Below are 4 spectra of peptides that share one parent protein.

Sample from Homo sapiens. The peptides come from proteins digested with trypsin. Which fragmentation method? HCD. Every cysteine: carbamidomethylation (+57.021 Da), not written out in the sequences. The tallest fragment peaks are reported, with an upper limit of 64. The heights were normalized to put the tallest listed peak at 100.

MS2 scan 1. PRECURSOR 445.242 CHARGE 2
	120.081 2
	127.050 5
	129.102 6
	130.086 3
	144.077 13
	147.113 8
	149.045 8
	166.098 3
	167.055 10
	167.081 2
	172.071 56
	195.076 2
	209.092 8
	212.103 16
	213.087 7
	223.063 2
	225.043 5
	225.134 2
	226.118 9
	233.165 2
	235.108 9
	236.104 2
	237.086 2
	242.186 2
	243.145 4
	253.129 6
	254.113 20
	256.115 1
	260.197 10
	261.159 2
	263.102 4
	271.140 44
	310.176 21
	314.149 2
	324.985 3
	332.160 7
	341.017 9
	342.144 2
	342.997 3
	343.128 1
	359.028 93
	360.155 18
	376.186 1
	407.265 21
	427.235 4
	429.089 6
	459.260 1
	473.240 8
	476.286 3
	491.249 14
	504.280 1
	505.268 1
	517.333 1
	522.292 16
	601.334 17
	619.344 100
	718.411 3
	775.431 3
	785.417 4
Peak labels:
- 147.11: y1
- 260.20: y2
- 407.27: y3
- 522.29: y4
- 619.34: y5
- 310.18: y5²⁺
- 718.41: y6
- 775.43: y7
- 172.07: b2
- 271.14: b3
- 129.10: y1-H2O
- 130.09: y1-NH3
- 242.19: y2-H2O
- 504.28: y4-H2O
- 505.27: y4-NH3
- 253.13: b3-H2O
- 254.11: b3-NH3
- 144.08: a2
- 243.15: a3
- 213.09: internal PN[Deamidated]
- 233.17: internal FL-CO
- 235.11: internal N[Deamidated]F-CO
- 261.16: internal FL
- 263.10: internal N[Deamidated]F
- 360.16: internal PN[Deamidated]F
- 376.19: internal N[Deamidated]FL
- 473.24: internal PN[Deamidated]FL
- 120.08: immonium F
Sequence: NGVPN[Deamidated]FLK
Confidence: 0.99

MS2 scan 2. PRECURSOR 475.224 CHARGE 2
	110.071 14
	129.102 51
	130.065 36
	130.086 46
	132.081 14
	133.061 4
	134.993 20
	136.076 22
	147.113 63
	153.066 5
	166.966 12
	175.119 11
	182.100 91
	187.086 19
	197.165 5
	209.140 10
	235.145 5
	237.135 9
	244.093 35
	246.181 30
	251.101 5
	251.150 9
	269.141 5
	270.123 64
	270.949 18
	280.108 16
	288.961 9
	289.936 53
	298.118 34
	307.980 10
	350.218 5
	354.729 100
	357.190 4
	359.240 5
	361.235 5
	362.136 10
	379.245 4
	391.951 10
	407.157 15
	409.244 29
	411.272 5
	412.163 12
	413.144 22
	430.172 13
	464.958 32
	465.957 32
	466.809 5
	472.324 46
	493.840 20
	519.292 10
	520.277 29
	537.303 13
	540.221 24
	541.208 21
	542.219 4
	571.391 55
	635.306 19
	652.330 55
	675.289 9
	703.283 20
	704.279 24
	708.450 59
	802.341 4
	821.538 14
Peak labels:
- 147.11: y1
- 246.18: y2
- 409.24: y3
- 537.30: y4
- 652.33: y5
- 298.12: b2
- 413.14: b3
- 541.21: b4
- 129.10: y1-H2O
- 130.09: y1-NH3
- 519.29: y4-H2O
- 520.28: y4-NH3
- 635.31: y5-NH3
- 280.11: b2-H2O
- 270.12: a2
- 407.16: internal DQY
- 430.17: internal WDQ
- 136.08: immonium Y
Sequence: [Gln->pyro-Glu]-QWDQYVK
Confidence: 0.99

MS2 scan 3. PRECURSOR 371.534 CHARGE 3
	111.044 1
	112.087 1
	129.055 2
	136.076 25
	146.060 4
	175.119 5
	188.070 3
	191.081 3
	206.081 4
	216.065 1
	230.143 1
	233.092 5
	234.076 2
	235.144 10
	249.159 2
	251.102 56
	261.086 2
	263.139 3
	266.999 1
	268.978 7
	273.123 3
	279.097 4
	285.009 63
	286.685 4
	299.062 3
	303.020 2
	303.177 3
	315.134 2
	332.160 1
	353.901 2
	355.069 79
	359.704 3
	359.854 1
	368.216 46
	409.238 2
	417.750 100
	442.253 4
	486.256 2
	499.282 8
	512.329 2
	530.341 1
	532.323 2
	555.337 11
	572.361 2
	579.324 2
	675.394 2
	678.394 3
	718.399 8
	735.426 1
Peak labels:
- 175.12: y1
- 303.18: y2
- 230.14: y3²⁺
- 572.36: y4
- 286.69: y4²⁺
- 735.43: y5
- 368.22: y5²⁺
- 417.75: y6²⁺
- 499.28: y7²⁺
- 279.10: b2
- 442.25: y3-NH3
- 555.34: y4-NH3
- 718.40: y5-NH3
- 359.70: y5-NH3²⁺
- 409.24: y6-NH3²⁺
- 261.09: b2-H2O
- 251.10: a2
- 235.14: internal YV-CO
- 263.14: internal YV
- 532.32: internal VYLR
- 112.09: immonium R-NH3
- 136.08: immonium Y
Sequence: DYVYLRQR
Confidence: 0.99

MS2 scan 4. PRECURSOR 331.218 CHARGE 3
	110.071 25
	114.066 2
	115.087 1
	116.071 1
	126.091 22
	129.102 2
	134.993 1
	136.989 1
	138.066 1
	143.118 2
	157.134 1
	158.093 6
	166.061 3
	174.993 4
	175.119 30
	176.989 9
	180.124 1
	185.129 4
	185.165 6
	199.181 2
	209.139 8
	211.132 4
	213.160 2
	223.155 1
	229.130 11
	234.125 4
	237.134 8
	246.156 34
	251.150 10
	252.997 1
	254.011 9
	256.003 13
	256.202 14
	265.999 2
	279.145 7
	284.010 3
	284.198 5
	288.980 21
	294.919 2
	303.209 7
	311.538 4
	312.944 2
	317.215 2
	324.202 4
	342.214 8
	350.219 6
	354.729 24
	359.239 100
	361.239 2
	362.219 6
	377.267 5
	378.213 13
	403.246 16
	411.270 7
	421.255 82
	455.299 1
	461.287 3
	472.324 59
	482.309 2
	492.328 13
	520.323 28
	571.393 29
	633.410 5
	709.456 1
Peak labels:
- 175.12: y1
- 246.16: y2
- 359.24: y3
- 180.12: y3²⁺
- 472.32: y4
- 571.39: y5
- 354.73: y6²⁺
- 411.27: y7²⁺
- 284.20: b2
- 421.26: b3
- 211.13: b3²⁺
- 520.32: b4
- 633.41: b5
- 158.09: y1-NH3
- 229.13: y2-NH3
- 342.21: y3-NH3
- 455.30: y4-NH3
- 403.25: b3-H2O
- 143.12: a1
- 256.20: a2
- 492.33: a4
- 157.13: internal LA-CO
- 185.13: internal LA
- 185.17: internal VI-CO
- 209.14: internal HV-CO
- 213.16: internal VI
- 223.16: internal IH-CO
- 237.13: internal HV
- 251.15: internal IH
- 350.22: internal IHV
- 110.07: immonium H
Sequence: [Acetyl]-KIHVILAR
Confidence: 0.98

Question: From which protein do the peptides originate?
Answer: Phosphatidylcholine transfer protein (PCTP, Q9UKL6).

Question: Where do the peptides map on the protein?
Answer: QWDQYVK (80-86), DYVYLRQR (113-120), KIHVILAR (129-136), NGVPNFLK (194-201).

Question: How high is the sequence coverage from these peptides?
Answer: They cover 31 of 214 residues (14%).